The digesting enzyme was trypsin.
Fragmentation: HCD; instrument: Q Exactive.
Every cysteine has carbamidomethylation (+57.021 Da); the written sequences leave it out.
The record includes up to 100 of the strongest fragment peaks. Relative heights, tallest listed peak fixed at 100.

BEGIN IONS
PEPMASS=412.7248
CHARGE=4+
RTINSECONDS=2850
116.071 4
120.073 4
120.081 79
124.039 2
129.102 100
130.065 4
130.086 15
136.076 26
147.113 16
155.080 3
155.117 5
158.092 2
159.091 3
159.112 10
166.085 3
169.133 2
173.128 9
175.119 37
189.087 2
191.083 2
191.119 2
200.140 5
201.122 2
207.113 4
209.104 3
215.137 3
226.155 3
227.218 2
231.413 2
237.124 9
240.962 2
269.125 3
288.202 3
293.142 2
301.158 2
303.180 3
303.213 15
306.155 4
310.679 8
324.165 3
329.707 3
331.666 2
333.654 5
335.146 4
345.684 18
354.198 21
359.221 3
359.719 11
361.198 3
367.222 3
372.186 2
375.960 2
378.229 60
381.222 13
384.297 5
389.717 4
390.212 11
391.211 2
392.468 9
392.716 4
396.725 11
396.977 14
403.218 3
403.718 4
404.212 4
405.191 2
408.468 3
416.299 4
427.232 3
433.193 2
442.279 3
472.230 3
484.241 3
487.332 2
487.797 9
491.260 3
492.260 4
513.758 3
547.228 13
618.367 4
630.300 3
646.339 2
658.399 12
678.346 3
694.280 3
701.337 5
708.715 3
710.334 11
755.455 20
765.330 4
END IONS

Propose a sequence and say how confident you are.
M(+15.99)RENFAKPGNALKR
Estimated confidence: 0.99
Could also be: -

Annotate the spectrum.
175.119,y1
303.213,y2
416.299,y3
487.332,y4
658.399,y6
329.707,y6++
755.455,y7
378.229,y7++
442.279,y8++
433.193,b3
547.228,b4
765.330,b6
158.092,y1-NH3
200.140,y3-NH3++
630.300,b5-CH4SO
701.337,b6-CH4SO
405.191,a3
396.725,p-CH4SO++++
408.468,p-NH3++++
269.125,internal-PGN
120.081,imm F
396.977,p-CH4SO++++ isotope

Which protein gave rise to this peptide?
eIF3a PCI domain-containing protein (TRIADDRAFT_50583, B3S2S1, Trichoplax adhaerens), residues 1 to 14.

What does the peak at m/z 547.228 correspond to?
The annotation at m/z 547.228 is b4, which stands for the first 4 residues (MREN), charge 1+.